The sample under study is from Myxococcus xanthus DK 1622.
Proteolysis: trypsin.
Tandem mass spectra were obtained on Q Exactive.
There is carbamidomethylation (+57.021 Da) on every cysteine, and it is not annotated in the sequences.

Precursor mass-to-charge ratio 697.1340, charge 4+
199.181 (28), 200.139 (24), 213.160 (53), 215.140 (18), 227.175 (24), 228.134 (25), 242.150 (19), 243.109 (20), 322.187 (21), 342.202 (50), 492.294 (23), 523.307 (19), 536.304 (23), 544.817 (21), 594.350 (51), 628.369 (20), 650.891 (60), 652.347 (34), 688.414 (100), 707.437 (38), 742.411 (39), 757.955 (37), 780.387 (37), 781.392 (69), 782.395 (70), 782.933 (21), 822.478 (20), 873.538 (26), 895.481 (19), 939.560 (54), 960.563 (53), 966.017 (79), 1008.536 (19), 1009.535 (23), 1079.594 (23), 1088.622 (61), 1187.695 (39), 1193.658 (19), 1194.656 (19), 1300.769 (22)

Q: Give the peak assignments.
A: 322.19 = y2 +FR, 492.29 = y4 +GI, 688.41 = y6 +PV, 873.54 = y8 +GK, 960.56 = y9 +S, 1088.62 = y10 +Q, 544.82 = y10++, 1187.70 = y11 +V, 594.35 = y11++, 1300.77 = y12 +L, 650.89 = y12++, 707.44 = y13++ +L, 757.96 = y14++ +T, 822.48 = y15++ +E, 966.02 = y18++ +GDD, 213.16 = b2 +IV, 628.37 = b6, 742.41 = b7 +N, 536.30 = y10-NH3++, 895.48 = b9-NH3, 1009.54 = b10-H2O, 199.18 = int LL-CO, 200.14 = int NL-CO, 215.14 = int TL, 227.18 = int LL, 228.13 = int NL, 242.15 = int LQ, 243.11 = int QN

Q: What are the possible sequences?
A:
1. IVSSLQNLGDDETLLVQSGKPVGIFR	0.99

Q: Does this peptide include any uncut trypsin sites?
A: None present.

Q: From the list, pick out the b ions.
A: b2, b6 and b7.

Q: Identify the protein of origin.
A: Urocanate hydratase (hutU, Q1D4A7), residues 61 to 86.

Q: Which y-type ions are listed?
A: y2, y4, y6, y8, y9, y10, y11, y12, y13, y14, y15 and y18.